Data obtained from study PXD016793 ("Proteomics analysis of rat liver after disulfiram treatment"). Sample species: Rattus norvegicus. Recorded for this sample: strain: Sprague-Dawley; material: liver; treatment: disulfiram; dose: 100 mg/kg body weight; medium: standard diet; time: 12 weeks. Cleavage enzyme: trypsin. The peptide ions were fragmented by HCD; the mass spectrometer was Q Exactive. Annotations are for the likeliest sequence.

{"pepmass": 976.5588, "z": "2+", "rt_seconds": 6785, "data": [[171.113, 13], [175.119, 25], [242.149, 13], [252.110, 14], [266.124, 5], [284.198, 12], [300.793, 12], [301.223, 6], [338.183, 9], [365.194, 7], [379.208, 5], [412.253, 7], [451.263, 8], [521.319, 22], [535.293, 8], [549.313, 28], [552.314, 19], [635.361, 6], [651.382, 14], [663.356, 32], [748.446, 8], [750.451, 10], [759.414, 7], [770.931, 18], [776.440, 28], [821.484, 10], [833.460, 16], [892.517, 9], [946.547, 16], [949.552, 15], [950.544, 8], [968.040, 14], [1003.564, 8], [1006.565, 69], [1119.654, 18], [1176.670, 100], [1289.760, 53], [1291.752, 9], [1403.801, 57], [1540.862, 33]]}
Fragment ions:
1176.670: y12
1006.565: y10
1403.801: y14
1289.760: y13
1540.862: y15
663.356: b6
549.313: b5
776.440: b7
175.119: y1
521.319: a5
552.314: y4
1119.654: y11
770.931: y15²⁺
946.547: b9
833.460: b8
949.552: y9
651.382: y5
252.110: int. HN
968.040: p-NH3²⁺
242.149: int. LQ
171.113: b2
284.198: b3
821.484: y7
750.451: y6
892.517: y8
338.183: y2
748.446: a7
451.263: y3
1003.564: b10
535.293: y4-NH3
365.194: int. HNL
412.253: b4
759.414: b7-NH3
635.361: a6
266.124: int. QH
379.208: int. LQH
Peptide matches:
- VALQHNLGLGGAAVVTLYR (99%)
Elemental formula: C88H146N26O24
Share of listed intensity explained: 95%
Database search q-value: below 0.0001
Observed mass: 1951.103 Da
Stretches of unproven order: V1-A2